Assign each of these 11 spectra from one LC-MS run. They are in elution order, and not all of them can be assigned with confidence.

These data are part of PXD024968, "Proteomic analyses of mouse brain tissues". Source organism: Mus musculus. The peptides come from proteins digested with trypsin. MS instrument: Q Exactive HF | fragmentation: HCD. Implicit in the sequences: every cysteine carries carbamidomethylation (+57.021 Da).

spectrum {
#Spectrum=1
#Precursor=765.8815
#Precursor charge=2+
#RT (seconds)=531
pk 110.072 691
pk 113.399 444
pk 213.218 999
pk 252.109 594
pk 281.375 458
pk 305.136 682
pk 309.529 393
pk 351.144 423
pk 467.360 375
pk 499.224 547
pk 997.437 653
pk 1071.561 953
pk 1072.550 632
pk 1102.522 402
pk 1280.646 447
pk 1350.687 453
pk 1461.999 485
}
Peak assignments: 1071.561 [y9], 252.109 [b2], 305.136 [b3-H2O], 1102.522 [b10-NH3], 110.072 [immonium H]
Shortlist: {"HNAHPTQIYGHQK": "about even, 60%"}

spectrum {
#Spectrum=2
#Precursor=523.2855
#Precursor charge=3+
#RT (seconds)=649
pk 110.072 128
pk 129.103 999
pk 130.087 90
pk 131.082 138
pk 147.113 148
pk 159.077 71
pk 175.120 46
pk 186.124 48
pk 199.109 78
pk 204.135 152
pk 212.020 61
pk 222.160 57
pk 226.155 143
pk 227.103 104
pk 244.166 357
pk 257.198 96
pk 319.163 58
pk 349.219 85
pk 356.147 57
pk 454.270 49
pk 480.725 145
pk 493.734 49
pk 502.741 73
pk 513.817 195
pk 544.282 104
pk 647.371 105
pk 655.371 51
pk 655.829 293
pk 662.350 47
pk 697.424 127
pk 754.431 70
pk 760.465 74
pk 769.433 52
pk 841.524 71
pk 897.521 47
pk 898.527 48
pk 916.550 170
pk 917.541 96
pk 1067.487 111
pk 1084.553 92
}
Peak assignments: 147.113 [y1], 244.166 [y2], 697.424 [y6], 349.219 [y6++], 1084.553 [y9], 655.829 [y11++], 257.198 [b2], 129.103 [b2++], 662.350 [b11++], 130.087 [y1-NH3], 226.155 [y2-H2O], 454.270 [y4-H2O], 199.109 [int(PE-CO)], 227.103 [int(PE)], 356.147 [int(PEE)]
Shortlist: {"KKPEEEEPKVEPK at M+1": "more likely than not, 80%"}

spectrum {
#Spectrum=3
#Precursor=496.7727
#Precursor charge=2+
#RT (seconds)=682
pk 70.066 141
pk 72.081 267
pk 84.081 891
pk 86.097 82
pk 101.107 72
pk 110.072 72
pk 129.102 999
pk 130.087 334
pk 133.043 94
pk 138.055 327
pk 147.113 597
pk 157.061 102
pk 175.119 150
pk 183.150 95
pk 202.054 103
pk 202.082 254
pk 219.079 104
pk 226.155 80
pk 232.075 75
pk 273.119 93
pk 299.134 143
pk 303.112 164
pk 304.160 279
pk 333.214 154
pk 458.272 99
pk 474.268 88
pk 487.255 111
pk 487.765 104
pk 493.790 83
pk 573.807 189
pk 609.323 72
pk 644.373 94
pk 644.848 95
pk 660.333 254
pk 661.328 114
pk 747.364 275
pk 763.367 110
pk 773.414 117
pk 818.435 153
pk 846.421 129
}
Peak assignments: 147.113 [y1], 333.214 [y3], 458.272 [b4], 660.333 [b6], 747.364 [b7], 846.421 [b8], 129.102 [y1-H2O], 130.087 [y1-NH3], 818.435 [a8], 487.765 [p-H2O++], 72.081 [immonium V], 84.081 [immonium K-NH3], 86.097 [immonium L/I], 101.107 [immonium K]
Shortlist: {"SRLTSDSVK": "more likely than not, 75%"}

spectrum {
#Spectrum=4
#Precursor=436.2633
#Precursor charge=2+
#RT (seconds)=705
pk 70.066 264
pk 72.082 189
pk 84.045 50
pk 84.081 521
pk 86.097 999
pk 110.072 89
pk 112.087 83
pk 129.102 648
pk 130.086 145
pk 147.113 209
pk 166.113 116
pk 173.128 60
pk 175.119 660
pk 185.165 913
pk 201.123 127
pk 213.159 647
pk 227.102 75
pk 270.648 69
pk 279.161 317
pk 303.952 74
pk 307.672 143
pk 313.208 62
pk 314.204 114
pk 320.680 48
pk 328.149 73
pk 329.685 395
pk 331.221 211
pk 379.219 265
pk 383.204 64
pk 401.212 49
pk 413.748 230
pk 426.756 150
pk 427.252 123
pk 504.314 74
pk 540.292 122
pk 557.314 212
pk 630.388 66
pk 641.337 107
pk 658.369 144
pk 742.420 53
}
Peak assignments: no ion series assigned
Shortlist: none found

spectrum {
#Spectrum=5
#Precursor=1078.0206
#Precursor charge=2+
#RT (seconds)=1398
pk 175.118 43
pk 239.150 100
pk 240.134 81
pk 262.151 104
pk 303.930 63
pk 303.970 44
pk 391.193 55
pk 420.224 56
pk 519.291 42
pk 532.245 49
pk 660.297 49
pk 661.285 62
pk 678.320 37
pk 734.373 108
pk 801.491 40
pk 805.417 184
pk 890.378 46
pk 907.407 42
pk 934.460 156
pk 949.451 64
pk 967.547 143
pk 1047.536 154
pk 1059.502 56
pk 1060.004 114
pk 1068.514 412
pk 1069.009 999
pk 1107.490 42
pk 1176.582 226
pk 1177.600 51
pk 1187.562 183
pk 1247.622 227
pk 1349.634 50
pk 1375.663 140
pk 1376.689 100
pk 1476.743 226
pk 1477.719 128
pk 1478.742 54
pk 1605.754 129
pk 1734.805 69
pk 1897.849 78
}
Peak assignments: no ion series assigned
Shortlist: not identified
Several fragments fit a peptide of similar m/z: QKYEETQAELEASQKESR (2+), giving 175.118 [y1], 262.151 [y2], 391.193 [y3], 420.224 [b3], 519.291 [y4], 805.417 [y7], 934.460 [y8], 1047.536 [y9], 1107.490 [b9], 1176.582 [y10], 1247.622 [y11], 1734.805 [y15]

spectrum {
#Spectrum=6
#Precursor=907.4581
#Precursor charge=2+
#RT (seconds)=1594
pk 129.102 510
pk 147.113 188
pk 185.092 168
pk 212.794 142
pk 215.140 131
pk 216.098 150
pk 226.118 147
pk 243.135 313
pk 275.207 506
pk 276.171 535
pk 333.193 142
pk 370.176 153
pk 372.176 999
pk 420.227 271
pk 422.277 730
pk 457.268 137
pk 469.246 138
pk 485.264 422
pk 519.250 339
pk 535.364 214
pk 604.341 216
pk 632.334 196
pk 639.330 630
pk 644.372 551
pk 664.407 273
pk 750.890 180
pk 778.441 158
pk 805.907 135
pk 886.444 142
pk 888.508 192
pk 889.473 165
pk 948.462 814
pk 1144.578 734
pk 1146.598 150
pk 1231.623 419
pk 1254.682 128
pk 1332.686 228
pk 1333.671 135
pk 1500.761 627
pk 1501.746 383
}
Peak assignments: no ion series assigned
Shortlist: no reliable match

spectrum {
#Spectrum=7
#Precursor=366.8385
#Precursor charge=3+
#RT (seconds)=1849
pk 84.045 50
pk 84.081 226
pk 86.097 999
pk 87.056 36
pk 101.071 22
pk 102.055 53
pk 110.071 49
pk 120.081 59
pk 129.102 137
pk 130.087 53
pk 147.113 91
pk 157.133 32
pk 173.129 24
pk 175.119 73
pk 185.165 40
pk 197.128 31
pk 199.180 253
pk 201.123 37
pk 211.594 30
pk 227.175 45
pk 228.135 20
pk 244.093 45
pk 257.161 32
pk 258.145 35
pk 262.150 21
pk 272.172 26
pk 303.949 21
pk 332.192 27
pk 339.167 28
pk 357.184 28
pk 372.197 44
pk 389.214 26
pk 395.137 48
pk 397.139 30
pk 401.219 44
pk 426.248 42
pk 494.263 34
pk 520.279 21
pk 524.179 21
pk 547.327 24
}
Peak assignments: no ion series assigned
Shortlist: no confident match

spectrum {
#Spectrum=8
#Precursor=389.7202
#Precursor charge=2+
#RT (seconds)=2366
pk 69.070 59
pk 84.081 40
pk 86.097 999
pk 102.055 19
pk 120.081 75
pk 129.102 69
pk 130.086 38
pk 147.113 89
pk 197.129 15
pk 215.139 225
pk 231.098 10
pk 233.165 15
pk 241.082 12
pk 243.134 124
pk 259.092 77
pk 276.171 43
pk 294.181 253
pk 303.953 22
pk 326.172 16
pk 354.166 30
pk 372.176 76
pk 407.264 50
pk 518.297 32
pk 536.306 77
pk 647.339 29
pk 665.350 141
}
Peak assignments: no ion series assigned
Shortlist: unidentified

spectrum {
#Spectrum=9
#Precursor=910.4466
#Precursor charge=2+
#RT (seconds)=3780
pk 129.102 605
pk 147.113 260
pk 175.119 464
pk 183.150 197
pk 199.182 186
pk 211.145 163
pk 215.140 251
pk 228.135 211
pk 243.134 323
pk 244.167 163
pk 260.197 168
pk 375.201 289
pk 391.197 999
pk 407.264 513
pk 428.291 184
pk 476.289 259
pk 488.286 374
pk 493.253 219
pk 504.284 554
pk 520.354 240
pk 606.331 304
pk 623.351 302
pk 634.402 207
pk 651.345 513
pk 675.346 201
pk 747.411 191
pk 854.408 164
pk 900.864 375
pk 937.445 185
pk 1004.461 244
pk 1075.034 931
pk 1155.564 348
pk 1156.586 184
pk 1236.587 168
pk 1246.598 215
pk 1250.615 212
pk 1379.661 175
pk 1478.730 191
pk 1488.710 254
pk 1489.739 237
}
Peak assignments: 147.113 [y1], 1236.587 [y10], 211.145 [b2], 129.102 [y1-H2O], 183.150 [a2]
Shortlist: {"LPLMECVQMTQDVQK": "less likely, 35%"}

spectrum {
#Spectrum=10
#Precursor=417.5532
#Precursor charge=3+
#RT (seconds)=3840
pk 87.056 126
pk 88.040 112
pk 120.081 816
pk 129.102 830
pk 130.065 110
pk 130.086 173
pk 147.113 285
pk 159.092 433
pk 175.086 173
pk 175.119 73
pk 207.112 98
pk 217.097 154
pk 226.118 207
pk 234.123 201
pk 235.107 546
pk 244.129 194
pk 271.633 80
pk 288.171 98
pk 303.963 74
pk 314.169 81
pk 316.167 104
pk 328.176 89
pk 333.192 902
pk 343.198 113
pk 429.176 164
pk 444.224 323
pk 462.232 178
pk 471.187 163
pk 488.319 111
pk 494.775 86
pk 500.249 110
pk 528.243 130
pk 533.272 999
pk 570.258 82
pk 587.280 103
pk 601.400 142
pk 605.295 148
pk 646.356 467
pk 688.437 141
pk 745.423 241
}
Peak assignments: no ion series assigned
Shortlist: no peptide assigned

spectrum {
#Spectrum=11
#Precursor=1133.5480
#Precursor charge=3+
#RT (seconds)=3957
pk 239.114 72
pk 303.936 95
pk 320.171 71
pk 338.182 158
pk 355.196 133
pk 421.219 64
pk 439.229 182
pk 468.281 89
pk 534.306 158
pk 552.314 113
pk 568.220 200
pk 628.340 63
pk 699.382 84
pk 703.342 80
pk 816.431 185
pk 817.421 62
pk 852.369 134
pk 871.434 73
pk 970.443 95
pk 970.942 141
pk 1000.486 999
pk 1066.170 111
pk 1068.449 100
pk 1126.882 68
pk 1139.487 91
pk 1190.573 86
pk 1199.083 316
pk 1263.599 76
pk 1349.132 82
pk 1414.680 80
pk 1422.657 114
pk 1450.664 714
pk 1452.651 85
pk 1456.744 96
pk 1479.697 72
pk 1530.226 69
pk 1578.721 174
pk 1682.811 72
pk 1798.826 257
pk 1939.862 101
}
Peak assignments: no ion series assigned
Shortlist: no peptide assigned
Several fragments fit a peptide of similar m/z: SLHTLFGDKLCAIPNLRENYGELADCCTK (3+), giving 338.182 [b3], 439.229 [b4], 552.314 [b5], 568.220 [y4], 699.382 [b6], 871.434 [b8], 1939.862 [y16]